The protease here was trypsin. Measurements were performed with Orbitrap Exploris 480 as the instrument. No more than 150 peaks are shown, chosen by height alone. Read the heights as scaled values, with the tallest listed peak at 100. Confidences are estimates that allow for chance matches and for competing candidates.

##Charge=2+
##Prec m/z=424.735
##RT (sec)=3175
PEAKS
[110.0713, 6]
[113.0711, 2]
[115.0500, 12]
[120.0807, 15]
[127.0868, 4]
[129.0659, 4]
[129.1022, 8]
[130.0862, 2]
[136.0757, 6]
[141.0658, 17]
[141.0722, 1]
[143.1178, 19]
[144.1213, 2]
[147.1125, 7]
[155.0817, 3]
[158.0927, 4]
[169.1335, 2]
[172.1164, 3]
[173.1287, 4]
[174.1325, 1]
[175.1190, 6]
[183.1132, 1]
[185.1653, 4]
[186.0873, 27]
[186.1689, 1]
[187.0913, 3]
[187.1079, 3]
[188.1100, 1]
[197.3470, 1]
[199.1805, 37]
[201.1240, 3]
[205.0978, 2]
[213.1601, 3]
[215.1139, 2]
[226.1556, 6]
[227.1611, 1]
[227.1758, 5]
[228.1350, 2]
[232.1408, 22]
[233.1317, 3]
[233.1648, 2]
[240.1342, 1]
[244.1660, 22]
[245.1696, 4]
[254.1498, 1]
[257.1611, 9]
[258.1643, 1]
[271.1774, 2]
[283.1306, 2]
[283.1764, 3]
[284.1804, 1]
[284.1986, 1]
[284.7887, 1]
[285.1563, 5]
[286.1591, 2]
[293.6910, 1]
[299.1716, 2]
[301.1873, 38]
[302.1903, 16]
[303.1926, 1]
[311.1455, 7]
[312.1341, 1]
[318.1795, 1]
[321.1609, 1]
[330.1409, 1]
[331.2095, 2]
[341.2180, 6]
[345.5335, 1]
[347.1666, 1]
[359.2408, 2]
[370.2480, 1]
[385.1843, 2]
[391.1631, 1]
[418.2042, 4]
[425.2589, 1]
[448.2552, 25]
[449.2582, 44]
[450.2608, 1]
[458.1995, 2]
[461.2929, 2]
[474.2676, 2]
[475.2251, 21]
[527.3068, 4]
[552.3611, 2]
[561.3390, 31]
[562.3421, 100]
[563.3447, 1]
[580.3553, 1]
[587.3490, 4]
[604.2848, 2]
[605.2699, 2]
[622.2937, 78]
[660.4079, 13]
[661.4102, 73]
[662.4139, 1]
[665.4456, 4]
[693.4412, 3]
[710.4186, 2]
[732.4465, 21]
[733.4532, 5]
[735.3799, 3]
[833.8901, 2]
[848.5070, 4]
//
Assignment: LIFGADGR [99%]
Elemental formula: C38H61N11O11
Share of listed intensity explained: 24%
Cleavages seen: 7 of 7
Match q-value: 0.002
Precursor neutral mass: 847.455 Da
Labelled peaks:
120.0807,imm. F
158.0927,y1-NH3
175.1190,y1
199.1805,a2
215.1139,y2-NH3
227.1758,b2
232.1408,y2
318.1795,internal IFG
330.1409,y3-NH3
347.1666,y3
391.1631,internal FGAD
418.2042,y4
458.1995,y5-NH3
475.2251,y5
604.2848,y6-H2O
605.2699,y6-NH3
622.2937,y6
735.3799,y7